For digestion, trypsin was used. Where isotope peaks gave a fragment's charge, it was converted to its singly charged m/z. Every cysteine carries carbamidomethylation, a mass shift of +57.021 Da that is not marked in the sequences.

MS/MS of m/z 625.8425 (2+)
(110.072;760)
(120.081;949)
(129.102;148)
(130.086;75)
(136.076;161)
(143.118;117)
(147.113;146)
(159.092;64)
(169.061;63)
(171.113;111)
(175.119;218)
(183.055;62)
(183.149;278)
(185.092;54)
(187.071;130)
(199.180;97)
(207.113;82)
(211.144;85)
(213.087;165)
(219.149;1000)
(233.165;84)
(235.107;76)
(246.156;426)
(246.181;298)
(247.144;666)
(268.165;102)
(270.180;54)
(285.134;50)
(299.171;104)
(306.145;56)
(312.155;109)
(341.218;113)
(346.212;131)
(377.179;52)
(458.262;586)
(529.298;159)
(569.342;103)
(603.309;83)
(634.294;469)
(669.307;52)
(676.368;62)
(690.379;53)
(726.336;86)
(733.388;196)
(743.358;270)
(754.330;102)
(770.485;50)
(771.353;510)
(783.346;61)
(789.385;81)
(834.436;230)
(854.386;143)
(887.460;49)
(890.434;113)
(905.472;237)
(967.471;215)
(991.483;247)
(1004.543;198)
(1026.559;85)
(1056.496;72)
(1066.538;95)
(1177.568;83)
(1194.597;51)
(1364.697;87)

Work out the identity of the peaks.
147.113: y1 +K, 246.181: y2 +V, 458.262: y4 +PD, 529.298: y5 +A, 676.368: y6 +F, 733.388: y7 +G, 834.436: y8 +T, 905.472: y9 +A, 1004.543: y10 +V, 247.144: b2 +FV, 346.212: b3 +V, 129.102: y1-H2O, 130.086: y1-NH3, 887.460: y9-H2O, 219.149: a2, 143.118: int VA-CO, 171.113: int VA, 185.092: int PD-CO, 213.087: int PD, 270.180: int VVA, 306.145: int TGF, 312.155: int PDV, 377.179: int ATGF, 120.081: immonium F

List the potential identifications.
FVVATGFAPDVK
Assignment confidence: 0.99

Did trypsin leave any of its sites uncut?
Zero missed sites.

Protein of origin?
SFRICE_002387 (SFRICE_002387, A0A2H1WKZ7, Spodoptera frugiperda), residues 58 to 69 (shared; other genes: 2).